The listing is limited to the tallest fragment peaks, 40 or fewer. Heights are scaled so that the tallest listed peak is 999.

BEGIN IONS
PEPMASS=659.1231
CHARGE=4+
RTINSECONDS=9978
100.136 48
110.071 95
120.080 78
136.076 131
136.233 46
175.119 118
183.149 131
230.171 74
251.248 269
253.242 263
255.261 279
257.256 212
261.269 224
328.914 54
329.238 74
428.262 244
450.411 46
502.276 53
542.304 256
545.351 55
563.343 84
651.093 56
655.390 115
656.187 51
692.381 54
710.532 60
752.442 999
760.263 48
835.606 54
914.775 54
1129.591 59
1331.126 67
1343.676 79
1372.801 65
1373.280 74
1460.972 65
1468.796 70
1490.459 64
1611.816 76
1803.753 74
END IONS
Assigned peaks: 175.119 -> y1, 428.262 -> y4, 542.304 -> y5, 655.390 -> y6, 752.442 -> y7, 329.238 -> b1, 563.343 -> b3, 692.381 -> b4, 120.080 -> Imm-F, 136.076 -> Imm-Y, 230.171 -> tag ion
Leading candidate: [+229.1629]-VSFEGK[+229.1629]YEVVDGLPLNPVGR (confidence 90%)
Elemental formula: C115[13C]8H195N27[15N]2O34 | Cleavages seen: 8 of 19 | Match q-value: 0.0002 | Source protein: ADP-ribose pyrophosphatase (MGAL_10B033370, A0A8B6BNP6) | Residues: 139-158 | Protein's organism: Mytilus galloprovincialis | Neutral mass: 2632.463 Da | Order not fixed by the main ion series: S2-F3, G5-L13, P17-G19

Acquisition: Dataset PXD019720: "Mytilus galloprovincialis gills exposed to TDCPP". The sample was sourced from Mytilus galloprovincialis. Sample details: run type: fraction series; material: gills; mixed conditions: control, solvent control (acetone) and TDCPP 10 µg/L at 7 and 28 days; extract: high pH reversed-phase peptide fraction; fraction: fraction 6. The proteins underwent trypsin digestion. MS/MS acquired on LTQ Orbitrap Elite.